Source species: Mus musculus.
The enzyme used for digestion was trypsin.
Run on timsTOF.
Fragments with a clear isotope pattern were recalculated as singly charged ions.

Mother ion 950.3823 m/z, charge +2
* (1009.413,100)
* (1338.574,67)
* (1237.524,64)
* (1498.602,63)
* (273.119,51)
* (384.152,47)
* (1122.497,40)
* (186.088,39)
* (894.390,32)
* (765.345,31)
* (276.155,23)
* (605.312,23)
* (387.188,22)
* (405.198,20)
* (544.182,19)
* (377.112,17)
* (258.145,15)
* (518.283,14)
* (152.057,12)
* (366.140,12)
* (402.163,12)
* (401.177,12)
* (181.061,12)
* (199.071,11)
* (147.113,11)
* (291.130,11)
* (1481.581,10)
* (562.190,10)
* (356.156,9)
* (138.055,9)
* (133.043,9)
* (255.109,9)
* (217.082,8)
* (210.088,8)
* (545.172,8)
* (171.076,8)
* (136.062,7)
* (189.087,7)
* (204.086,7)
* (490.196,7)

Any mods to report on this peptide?
Yes. To be listed: carbamidomethylation on C5 and carbamidomethylation on C11.

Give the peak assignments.
m/z 147.113: y1
m/z 276.155: y2
m/z 405.198: y3
m/z 518.283: y4
m/z 605.312: y5
m/z 765.345: y6
m/z 894.390: y7
m/z 1009.413: y8
m/z 1122.497: y9
m/z 1237.524: y10
m/z 1338.574: y11
m/z 1498.602: y12
m/z 217.082: b2
m/z 402.163: b4
m/z 562.190: b5
m/z 258.145: y2-H2O
m/z 387.188: y3-H2O
m/z 1481.581: y12-NH3
m/z 199.071: b2-H2O
m/z 384.152: b4-H2O
m/z 544.182: b5-H2O
m/z 545.172: b5-NH3
m/z 189.087: a2
m/z 186.088: internal-GQ
m/z 255.109: internal-SGQ-H2O
m/z 273.119: internal-SGQ
m/z 377.112: internal-C(cam)TD
m/z 490.196: internal-C(cam)TDI
m/z 133.043: Imm-C(cam)

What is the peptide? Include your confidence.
{"ESGQC(cam)TDIDEC(cam)SLEEK": "99%"}

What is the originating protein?
Protein disulfide isomerase Creld2 (Creld2, Q9CYA0), residues 282 to 297.

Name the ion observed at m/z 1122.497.
It is y9 at m/z 1122.497: the last 9 residues (IDECSLEEK), charge 1+.

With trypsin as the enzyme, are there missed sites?
No.